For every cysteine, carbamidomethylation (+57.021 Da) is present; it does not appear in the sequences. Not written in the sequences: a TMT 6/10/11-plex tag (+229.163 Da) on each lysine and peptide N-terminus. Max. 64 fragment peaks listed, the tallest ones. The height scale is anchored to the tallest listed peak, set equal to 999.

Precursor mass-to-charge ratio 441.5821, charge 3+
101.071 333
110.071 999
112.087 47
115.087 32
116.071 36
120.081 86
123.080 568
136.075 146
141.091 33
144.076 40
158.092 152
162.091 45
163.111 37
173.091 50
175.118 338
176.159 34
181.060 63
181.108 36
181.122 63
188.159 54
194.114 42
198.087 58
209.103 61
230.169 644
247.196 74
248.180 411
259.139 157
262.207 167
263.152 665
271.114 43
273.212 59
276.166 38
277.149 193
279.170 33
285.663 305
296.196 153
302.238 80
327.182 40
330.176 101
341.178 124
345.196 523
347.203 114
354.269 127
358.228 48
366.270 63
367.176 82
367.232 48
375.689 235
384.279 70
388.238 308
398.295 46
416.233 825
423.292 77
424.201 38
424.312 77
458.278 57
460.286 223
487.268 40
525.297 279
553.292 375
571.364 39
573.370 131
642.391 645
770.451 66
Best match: DAHQS[Dehydrated]LLATR
Estimated probability: 0.90
Theoretical neutral mass: 1321.7305 Da
Explained intensity: 66%
Bonds covered: 9 of 9
Observed mass: 1321.724 Da
Annotation: 175.12: y1, 276.17: y2, 347.20: y3, 460.29: y4, 573.37: y5, 642.39: y6, 770.45: y7, 345.20: b1, 416.23: b2, 553.29: b3, 277.15: b3^2+, 341.18: b4^2+, 375.69: b5^2+, 158.09: y1-NH3, 259.14: y2-NH3, 330.18: y3-NH3, 367.18: b5-NH3^2+, 388.24: a2, 525.30: a3, 173.09: int(AT), 181.11: int(AH-CO), 198.09: int(QS[Dehydrated]), 209.10: int(AH), 296.20: int(S[Dehydrated]LL), 367.23: int(S[Dehydrated]LLA), 101.07: immonium Q, 110.07: immonium H, 112.09: immonium R-NH3, 230.17: whole tag

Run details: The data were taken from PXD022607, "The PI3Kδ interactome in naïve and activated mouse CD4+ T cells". The sample originates from Mus musculus. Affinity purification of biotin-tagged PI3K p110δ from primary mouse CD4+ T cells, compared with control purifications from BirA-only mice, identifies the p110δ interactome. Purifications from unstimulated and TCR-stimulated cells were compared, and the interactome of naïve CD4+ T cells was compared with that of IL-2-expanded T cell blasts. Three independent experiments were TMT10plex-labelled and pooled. Sample details: material: CD4+ T cell blasts; extract: streptavidin affinity purification; mixed: p110δ-AviTag vs control pull-down, unstimulated vs TCR-stimulated. Peptides were generated by digestion with trypsin. Instrument: Q Exactive Plus; fragmentation: HCD.